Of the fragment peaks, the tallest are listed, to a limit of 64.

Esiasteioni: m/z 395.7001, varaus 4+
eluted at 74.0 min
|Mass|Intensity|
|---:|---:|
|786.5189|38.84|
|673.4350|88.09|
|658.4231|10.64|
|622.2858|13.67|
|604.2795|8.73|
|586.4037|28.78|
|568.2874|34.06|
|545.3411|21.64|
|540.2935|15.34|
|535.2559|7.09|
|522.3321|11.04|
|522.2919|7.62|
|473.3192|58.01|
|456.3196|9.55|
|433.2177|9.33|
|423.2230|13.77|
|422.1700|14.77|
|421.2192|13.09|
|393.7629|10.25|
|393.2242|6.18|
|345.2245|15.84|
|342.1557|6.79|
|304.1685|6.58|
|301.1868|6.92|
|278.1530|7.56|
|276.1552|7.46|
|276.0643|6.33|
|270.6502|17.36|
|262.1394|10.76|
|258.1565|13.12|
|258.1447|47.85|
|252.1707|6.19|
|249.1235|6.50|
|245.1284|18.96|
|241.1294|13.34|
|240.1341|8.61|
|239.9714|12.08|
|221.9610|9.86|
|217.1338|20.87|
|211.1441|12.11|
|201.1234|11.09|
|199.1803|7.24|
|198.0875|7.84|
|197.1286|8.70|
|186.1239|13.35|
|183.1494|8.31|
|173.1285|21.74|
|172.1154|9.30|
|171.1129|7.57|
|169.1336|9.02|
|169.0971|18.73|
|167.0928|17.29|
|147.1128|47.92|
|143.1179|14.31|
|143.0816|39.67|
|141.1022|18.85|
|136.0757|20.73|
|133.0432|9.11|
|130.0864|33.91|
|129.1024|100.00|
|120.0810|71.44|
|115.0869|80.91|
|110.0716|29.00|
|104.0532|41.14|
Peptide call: MIKPFFH[+57.0215]SLC[+57.0215]DK (confidence 0.45) / [+57.0215]-MIKPFFHSLC[+57.0215]DK (confidence 0.20) / MIK[+57.0215]PFFHSLC[+57.0215]DK (confidence 0.05)
Precursor neutral mass: 1578.771 Da
Assigned peaks (best match): y1 +K = 147.1128; y2 +D = 262.1394; y3 +C[+57.0215] = 422.1700; y4 +L = 535.2559; y5 +S = 622.2858; y9(2+) = 604.2795; b2 +MI = 245.1284; y1-18 = 129.1024; y1-17 = 130.0864; a2 = 217.1338; immonium M = 104.0532; immonium H = 110.0716; immonium F = 120.0810; immonium C(cam) = 133.0432

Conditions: The sample derives from Mus musculus. Sample conditions: fraction: SAX fraction pH 11. Proteins were digested with trypsin. Fragmentation technique: HCD.